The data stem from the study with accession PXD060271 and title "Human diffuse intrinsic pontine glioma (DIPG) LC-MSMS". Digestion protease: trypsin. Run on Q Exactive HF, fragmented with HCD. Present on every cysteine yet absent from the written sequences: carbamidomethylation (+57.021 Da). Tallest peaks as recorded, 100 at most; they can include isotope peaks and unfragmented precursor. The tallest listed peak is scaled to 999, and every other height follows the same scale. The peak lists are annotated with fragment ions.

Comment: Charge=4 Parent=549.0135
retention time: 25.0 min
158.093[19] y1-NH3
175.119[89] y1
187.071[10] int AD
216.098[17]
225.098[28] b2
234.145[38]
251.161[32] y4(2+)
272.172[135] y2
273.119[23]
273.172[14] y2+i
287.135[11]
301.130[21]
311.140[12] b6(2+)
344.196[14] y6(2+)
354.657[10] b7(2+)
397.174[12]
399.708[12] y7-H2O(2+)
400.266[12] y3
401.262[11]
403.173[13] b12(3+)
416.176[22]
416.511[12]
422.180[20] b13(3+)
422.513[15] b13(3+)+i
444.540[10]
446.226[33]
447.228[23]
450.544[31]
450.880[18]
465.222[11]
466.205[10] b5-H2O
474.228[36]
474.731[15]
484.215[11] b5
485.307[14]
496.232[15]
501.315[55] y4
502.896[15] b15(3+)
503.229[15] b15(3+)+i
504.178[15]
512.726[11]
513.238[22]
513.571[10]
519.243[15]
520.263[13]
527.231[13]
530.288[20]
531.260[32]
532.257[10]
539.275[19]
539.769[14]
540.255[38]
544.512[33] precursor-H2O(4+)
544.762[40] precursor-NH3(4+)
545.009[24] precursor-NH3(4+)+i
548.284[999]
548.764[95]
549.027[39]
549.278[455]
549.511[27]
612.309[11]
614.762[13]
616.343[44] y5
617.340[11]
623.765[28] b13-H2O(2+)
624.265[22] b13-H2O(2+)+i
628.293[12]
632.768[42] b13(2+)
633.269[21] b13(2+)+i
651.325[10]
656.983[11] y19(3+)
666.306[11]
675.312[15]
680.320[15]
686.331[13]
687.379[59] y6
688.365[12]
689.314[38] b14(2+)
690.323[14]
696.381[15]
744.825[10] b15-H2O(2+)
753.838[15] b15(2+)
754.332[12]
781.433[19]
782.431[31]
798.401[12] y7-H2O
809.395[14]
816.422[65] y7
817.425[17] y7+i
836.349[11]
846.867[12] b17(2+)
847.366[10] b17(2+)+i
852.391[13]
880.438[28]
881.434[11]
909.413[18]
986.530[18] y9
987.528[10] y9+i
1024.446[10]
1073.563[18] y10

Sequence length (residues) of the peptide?
The peptide has 21 residues.

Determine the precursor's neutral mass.
First m/z − 1.00728, then × 4: 2192.025 Da.

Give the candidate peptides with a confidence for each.
HSTASHSSSHTSGIEADTKPR
Confidence in the match: 99%